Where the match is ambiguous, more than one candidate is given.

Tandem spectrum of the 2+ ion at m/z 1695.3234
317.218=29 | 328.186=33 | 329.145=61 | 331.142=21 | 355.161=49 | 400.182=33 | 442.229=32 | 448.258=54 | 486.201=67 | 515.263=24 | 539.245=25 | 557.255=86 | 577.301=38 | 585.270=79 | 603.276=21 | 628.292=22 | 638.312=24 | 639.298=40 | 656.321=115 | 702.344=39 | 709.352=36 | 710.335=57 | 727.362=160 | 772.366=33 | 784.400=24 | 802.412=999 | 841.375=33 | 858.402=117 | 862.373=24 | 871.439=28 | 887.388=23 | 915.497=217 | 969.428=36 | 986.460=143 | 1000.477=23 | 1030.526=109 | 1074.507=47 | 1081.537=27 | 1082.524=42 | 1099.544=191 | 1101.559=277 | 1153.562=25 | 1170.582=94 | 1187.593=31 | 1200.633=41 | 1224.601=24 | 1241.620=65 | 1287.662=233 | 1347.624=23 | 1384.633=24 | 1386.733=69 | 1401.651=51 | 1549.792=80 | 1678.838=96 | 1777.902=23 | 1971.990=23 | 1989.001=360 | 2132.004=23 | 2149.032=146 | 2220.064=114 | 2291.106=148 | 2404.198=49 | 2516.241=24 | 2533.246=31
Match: DLVNDVAMQIAAC[+57.0215]PNVEYVSVADIPQEMVAK
Confidence: confident
Formula: C146H237N37O49S3; Calculated mass: 3388.6353 Da; Error: -0.9 ppm; Explained intensity: 93%; Cleavages seen: 24 of 30; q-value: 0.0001; Species: Synechocystis sp.; Observed mass: 3388.632 Da
What each peak is: 317.218 (y3), 328.186 (b3), 329.145 (internal VND), 331.142 (internal AMQ), 355.161 (internal PQE), 400.182 (internal NDVA), 442.229 (b4), 448.258 (y4), 486.201 (internal PQEM), 539.245 (b5-H2O), 557.255 (b5), 577.301 (y5), 585.270 (internal PQEMV), 603.276 (internal PNVEY), 638.312 (b6-H2O), 639.298 (b6-NH3), 656.321 (b6), 702.344 (internal PNVEYV), 709.352 (b7-H2O), 710.335 (b7-NH3), 727.362 (b7), 784.400 (y7-H2O), 802.412 (y7), 841.375 (b8-NH3), 858.402 (b8), 915.497 (y8), 969.428 (b9-NH3), 986.460 (b9), 1030.526 (y9), 1081.537 (b10-H2O), 1082.524 (b10-NH3), 1099.544 (b10), 1101.559 (y10), 1153.562 (b11-NH3), 1170.582 (b11), 1200.633 (y11), 1224.601 (b12-NH3), 1241.620 (b12), 1287.662 (y12), 1384.633 (b13-NH3), 1386.733 (y13), 1401.651 (b13), 1549.792 (y14), 1678.838 (y15), 1777.902 (y16), 1989.001 (y18), 2132.004 (y19-NH3), 2149.032 (y19), 2220.064 (y20), 2291.106 (y21), 2404.198 (y22)

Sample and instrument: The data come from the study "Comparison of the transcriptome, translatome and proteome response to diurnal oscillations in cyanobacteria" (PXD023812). The material is from Synechocystis sp. PCC 6803 substr. GT-I. Experimental condition: strain: PCC 6803 substrain GT-I; material: cells; medium: BG-11; setting: turbidostat photobioreactor, artificial day-night light regime, 7% CO2. The proteins were cleaved with trypsin. Fragmentation by HCD; spectra measured on Q Exactive HF.